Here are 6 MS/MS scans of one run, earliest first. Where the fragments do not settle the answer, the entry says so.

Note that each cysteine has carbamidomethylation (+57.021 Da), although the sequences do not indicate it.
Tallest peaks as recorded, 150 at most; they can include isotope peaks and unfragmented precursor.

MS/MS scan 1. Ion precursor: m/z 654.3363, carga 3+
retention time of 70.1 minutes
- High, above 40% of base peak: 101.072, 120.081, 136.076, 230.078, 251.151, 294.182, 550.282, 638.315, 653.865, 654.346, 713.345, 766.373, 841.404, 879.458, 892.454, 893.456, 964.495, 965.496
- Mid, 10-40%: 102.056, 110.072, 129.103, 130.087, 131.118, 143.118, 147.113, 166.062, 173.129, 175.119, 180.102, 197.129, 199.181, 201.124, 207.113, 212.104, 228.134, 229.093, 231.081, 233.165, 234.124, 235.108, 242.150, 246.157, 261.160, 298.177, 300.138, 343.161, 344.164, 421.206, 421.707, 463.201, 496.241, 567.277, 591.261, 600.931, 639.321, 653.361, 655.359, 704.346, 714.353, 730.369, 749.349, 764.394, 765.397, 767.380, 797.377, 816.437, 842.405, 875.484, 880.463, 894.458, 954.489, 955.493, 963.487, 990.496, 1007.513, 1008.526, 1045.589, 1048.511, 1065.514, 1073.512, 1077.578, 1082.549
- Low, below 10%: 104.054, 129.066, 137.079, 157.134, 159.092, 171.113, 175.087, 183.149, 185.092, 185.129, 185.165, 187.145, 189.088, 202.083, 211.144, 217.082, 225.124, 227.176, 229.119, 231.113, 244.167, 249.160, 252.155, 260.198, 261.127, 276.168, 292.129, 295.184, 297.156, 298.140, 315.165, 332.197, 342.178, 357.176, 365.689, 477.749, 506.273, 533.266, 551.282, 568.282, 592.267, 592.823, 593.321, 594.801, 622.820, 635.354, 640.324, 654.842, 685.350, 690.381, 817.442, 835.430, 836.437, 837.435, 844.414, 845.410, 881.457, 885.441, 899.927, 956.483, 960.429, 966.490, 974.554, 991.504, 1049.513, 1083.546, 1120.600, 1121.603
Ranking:
1. IHPMAYQLQLQAASN(deam)FK, 0.99
Peak annotations: imm(Q) = 101.072, imm(M) = 104.054, imm(H) = 110.072, imm(F) = 120.081, y1-18 = 129.103, y1-17 = 130.087, imm(Y) = 136.076, imm(Y) 13C = 137.079, y1 = 147.113, int. AY-28 = 207.113, int. AY = 235.108, int. QL = 242.150, b2 = 251.151, b2 13C = 252.155, int. YQ = 292.129, y2 = 294.182, y2 13C = 295.184, int. PMA = 300.138, b6(2+) = 357.176, b7(2+) = 421.206, b7(2+) 13C = 421.707, int. PMAY = 463.201, b8(2+) = 477.749, y4 = 496.241, b9-17(2+) = 533.266, b5 = 550.282, b5 13C = 551.282, y5 = 567.277, y5 13C = 568.282, int. PMAYQ = 591.261, int. PMAYQ 13C = 592.267, y6 = 638.315, y6 13C = 639.321, y6 13C2 = 640.324, a6 = 685.350, int. PMAYQL = 704.346, b6 = 713.345, b6 13C = 714.353, y7-17 = 749.349, y7 = 766.373, y7 13C = 767.380, b7 = 841.404, b7 13C = 842.405, y8 = 879.458, y8 13C = 880.463, b8 = 954.489, b8 13C = 955.493, y9-17 = 990.496, y9-17 13C = 991.504, y9 = 1007.513, b9-17 = 1065.514, b9 = 1082.549, b9 13C = 1083.546, y10 = 1120.600, y10 13C = 1121.603

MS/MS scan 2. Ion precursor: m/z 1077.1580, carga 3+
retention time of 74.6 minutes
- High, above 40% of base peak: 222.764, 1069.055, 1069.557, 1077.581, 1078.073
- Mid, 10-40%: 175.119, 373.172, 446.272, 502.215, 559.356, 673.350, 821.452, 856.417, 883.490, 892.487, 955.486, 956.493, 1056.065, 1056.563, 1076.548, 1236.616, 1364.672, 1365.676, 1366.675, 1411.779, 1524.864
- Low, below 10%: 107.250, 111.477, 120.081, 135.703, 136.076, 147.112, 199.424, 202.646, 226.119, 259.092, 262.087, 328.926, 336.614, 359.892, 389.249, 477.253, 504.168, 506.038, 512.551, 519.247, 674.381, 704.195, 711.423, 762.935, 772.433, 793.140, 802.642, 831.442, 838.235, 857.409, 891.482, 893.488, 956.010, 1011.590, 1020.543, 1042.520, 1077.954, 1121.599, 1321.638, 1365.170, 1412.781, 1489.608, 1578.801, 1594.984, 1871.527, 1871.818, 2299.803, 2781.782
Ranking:
1. EDIRDNIVSYNDEGGGEEDTQAFDIGTLR via the M+1 peak, 0.90
Peak annotations: imm(F) = 120.081, imm(Y) = 136.076, y1 = 175.119, y3 = 389.249, y4 = 446.272, y5 = 559.356, y6 = 674.381, y7 = 821.452, b7 = 856.417, y8 = 892.487, y8 13C = 893.488, b8 = 955.486, b8 13C = 956.493, y9 = 1020.543, b9 = 1042.520, y10 = 1121.599, y11 = 1236.616, y12 = 1365.676, y12 13C = 1366.675

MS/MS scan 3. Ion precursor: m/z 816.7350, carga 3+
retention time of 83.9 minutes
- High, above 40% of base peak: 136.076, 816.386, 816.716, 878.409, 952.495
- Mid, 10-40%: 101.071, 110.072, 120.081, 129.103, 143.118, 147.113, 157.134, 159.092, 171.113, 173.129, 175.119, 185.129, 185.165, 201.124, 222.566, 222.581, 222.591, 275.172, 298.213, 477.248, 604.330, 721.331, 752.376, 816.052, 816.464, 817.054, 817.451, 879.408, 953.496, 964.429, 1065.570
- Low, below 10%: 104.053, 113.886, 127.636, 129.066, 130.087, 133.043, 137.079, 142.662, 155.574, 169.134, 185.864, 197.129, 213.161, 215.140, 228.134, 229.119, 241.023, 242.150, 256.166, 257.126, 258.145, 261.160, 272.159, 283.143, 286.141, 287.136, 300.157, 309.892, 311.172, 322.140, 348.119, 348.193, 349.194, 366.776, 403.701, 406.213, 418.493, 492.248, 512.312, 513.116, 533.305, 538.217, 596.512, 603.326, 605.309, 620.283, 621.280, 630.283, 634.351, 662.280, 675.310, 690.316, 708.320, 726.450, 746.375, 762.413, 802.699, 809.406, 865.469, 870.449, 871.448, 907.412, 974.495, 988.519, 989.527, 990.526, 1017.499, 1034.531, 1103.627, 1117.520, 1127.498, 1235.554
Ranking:
1. AVTGYTDPYTGQQISLFQAMQK via the M+1 peak, 0.90
Peak annotations: imm(Q) = 101.071, imm(M) = 104.053, imm(F) = 120.081, y1-18 = 129.103, y1-17 = 130.087, imm(Y) = 136.076, imm(Y) 13C = 137.079, a2 = 143.118, y1 = 147.113, b2 = 171.113, y2-17 = 258.145, b3 = 272.159, y2 = 275.172, int. TGQ = 287.136, b4-18 = 311.172, int. TGY = 322.140, int. SLF = 348.193, y3 = 406.213, y4 = 477.248, b5 = 492.248, y5 = 605.309, int. PYTGQQ = 675.310, b7-18 = 690.316, b7 = 708.320, y6 = 752.376, y7 = 865.469, y15(2+) = 870.449, y8 = 952.495, y8 13C = 953.496, y9 = 1065.570

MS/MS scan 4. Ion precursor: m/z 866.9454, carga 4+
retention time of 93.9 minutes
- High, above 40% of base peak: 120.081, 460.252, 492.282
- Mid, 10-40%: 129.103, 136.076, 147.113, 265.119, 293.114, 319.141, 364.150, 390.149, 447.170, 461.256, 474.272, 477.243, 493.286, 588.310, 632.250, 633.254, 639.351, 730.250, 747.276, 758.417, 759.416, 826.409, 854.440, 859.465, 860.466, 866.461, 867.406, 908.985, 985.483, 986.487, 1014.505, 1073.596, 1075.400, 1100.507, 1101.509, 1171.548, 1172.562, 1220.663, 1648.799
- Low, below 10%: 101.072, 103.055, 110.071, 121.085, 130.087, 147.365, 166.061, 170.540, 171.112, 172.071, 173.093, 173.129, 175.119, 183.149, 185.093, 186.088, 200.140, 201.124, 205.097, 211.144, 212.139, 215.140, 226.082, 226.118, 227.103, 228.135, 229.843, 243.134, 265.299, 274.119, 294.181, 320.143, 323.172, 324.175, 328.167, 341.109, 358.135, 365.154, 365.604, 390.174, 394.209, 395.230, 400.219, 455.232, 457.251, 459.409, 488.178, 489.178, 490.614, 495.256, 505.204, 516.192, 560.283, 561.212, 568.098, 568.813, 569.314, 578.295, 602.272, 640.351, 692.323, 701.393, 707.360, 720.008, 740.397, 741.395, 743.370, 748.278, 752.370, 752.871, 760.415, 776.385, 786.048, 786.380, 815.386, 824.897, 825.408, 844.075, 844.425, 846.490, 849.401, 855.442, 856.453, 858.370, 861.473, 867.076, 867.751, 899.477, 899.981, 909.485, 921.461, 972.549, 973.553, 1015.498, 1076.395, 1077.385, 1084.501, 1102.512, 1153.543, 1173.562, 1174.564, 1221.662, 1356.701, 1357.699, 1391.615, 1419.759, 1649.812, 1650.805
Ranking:
1. YEALGTPGFHYVDVVPPQATTFTLTGLQPSTR via the M+1 peak, 0.90
Peak annotations: imm(Q) = 101.072, imm(H) = 110.071, imm(F) = 120.081, imm(F) 13C = 121.085, imm(Y) = 136.076, y1 = 175.119, a2 = 265.119, b2 = 293.114, int. VPP = 294.181, int. PPQ = 323.172, int. PPQ 13C = 324.175, b3 = 364.150, b3 13C = 365.154, int. PPQA = 394.209, int. TGLQ = 400.219, y4 = 460.252, y4 13C = 461.256, int. PPQAT = 495.256, y5 = 588.310, int. PGFHY = 602.272, y6 = 701.393, y7 = 758.417, y7 13C = 759.416, y7 13C2 = 760.415, b15(2+) = 824.897, y8 = 859.465, y8 13C = 860.466, y8 13C2 = 861.473, y17-18(2+) = 899.477, y17-18(2+) 13C = 899.981, y9 = 972.549, y9 13C = 973.553, y10 = 1073.596, y11 = 1220.663, y11 13C = 1221.662, y25-18(2+) = 1357.699, b15 = 1648.799, b15 13C = 1649.812, b15 13C2 = 1650.805

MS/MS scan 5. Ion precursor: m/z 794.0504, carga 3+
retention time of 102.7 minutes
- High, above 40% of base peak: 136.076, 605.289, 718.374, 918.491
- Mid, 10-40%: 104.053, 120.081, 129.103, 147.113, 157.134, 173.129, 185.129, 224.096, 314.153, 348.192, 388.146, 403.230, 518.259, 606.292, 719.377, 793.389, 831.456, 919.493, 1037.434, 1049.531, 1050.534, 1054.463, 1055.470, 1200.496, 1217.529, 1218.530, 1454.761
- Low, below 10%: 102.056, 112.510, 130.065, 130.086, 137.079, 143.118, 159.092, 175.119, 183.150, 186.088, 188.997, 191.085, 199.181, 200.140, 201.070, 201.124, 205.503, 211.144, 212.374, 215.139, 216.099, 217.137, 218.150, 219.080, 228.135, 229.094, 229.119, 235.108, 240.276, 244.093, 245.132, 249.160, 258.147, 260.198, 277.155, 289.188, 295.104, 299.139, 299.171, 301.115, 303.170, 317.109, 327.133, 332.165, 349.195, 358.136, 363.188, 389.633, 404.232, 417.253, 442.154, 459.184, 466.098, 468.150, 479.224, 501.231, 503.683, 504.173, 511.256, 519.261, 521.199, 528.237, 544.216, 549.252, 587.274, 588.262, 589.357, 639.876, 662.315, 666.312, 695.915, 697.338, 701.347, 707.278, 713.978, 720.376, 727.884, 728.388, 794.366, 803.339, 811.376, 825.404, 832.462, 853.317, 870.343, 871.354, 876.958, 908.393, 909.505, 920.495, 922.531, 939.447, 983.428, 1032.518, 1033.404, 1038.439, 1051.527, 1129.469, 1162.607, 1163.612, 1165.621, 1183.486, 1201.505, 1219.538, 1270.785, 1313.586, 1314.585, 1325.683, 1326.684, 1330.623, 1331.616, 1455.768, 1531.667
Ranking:
1. ALYYWNNEYIMSLISDNAAK via the M+1 peak, 0.90
Peak annotations: imm(E) = 102.056, imm(M) = 104.053, y1-18 = 129.103, y1-17 = 130.086, imm(Y) = 136.076, imm(Y) 13C = 137.079, y1 = 147.113, a2 = 157.134, imm(W) = 159.092, b2 = 185.129, int. NA = 186.088, int. MS-28 = 191.085, y2-18 = 200.140, int. MS-18 = 201.070, y2-17 = 201.124, int. NE-28 = 216.099, int. IM-28 = 217.137, y2 = 218.150, int. MS = 219.080, int. NN = 229.094, int. NE = 244.093, int. IM = 245.132, int. LY-28 = 249.160, int. LY = 277.155, y3 = 289.188, int. YY-28 = 299.139, int. DNA = 301.115, int. IMS-18 = 314.153, int. SDN = 317.109, int. YY = 327.133, int. IMS = 332.165, b3 = 348.192, b3 13C = 349.195, int. NNE = 358.136, int. SDNA = 388.146, y4 = 403.230, y4 13C = 404.232, y5-17 = 501.231, b4 = 511.256, y5 = 518.259, y5 13C = 519.261, int. NNEY = 521.199, int. WNNE = 544.216, y6-18 = 587.274, y6-17 = 588.262, y6 = 605.289, y6 13C = 606.292, b5 = 697.338, y7-17 = 701.347, y7 = 718.374, y7 13C = 719.377, y7 13C2 = 720.376, b6 = 811.376, y8 = 831.456, y8 13C = 832.462, b7-17 = 908.393, y9 = 918.491, y9 13C = 919.493, y9 13C2 = 920.495, b8-17 = 1037.434, b8-17 13C = 1038.439, y10 = 1049.531, y10 13C = 1050.534, b8 = 1054.463, b8 13C = 1055.470, y11 = 1162.607, y11 13C = 1163.612, b9-17 = 1200.496, b9-17 13C = 1201.505, b9 = 1217.529, b9 13C = 1218.530, b9 13C2 = 1219.538, b10-17 = 1313.586, b10-17 13C = 1314.585, y12 = 1325.683, y12 13C = 1326.684, b10 = 1330.623, b10 13C = 1331.616, b12-17 = 1531.667

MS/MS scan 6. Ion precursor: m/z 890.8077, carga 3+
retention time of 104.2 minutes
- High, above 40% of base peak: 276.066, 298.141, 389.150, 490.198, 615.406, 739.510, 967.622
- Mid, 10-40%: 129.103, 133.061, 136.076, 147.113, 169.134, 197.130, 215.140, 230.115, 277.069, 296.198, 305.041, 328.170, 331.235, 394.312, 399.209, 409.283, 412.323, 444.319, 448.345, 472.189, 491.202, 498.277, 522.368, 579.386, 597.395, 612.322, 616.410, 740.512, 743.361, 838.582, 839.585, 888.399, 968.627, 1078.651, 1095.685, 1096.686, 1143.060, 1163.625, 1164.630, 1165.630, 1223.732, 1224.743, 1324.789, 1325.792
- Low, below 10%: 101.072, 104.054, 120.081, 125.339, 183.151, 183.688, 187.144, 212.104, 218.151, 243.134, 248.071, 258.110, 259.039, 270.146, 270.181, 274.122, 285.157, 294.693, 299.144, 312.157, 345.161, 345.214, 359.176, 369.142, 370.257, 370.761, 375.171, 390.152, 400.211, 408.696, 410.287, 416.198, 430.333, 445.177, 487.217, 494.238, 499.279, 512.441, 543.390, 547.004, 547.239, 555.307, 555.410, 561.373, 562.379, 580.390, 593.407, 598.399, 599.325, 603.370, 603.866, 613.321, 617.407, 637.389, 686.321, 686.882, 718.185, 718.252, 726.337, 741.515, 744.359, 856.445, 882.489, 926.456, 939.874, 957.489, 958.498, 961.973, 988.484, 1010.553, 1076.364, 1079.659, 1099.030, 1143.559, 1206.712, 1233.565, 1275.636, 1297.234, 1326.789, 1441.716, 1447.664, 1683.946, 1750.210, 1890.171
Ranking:
1. DCLTPVMAVNMLTQQEVPVVILAK via the M+1 peak, 0.75
2. DCLTPVMAVN(deam)MLTQQEVPVVILAK, 0.15
Peak annotations, taking the likeliest candidate: imm(Q) = 101.072, imm(M) = 104.054, y1-18 = 129.103, y1 = 147.113, int. PV-28 = 169.134, int. LT-28 = 187.144, int. PV = 197.130, int. TQ-18 = 212.104, int. LT = 215.140, y2 = 218.151, int. TQ = 230.115, a2 = 248.071, int. QE = 258.110, int. CL = 274.122, b2 = 276.066, b2 13C = 277.069, int. AVN = 285.157, int. VPV = 296.198, int. PVM = 328.170, y3 = 331.235, int. VNM = 345.161, int. NML = 359.176, y7(2+) = 370.257, y7(2+) 13C = 370.761, int. CLT = 375.171, b3 = 389.150, b3 13C = 390.152, int. PVMA = 399.209, int. PVMA 13C = 400.211, int. PVVI = 409.283, int. PVVI 13C = 410.287, int. MAVN = 416.198, y4 = 444.319, b4-18 = 472.189, int. TQQE = 487.217, b4 = 490.198, b4 13C = 491.202, int. PVMAV = 498.277, int. PVMAV 13C = 499.279, int. PVVIL = 522.368, y5 = 543.390, int. PVVILA = 593.407, y11-18(2+) = 603.370, y11-17(2+) = 603.866, int. PVMAVN = 612.322, int. PVMAVN 13C = 613.321, b6 = 686.321, y7 = 739.510, y7 13C = 740.512, y7 13C2 = 741.515, y8 = 838.582, y8 13C = 839.585, b8 = 888.399, y9 = 967.622, y9 13C = 968.627, y10-17 = 1078.651, y10-17 13C = 1079.659, y10 = 1095.685, y10 13C = 1096.686, y11-17 = 1206.712, y11 = 1223.732, y11 13C = 1224.743, y12 = 1324.789, y12 13C = 1325.792, y12 13C2 = 1326.789

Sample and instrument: Sampled organism(s): Homo sapiens. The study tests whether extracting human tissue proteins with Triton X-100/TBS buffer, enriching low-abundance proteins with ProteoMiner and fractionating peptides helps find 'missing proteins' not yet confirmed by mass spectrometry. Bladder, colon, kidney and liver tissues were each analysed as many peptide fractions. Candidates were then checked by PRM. Conditions of this sample: material: kidney tissue; method: LC-MS/MS, Q Exactive HF. Proteolysis was carried out with trypsin. Note that fragmentation was by HCD.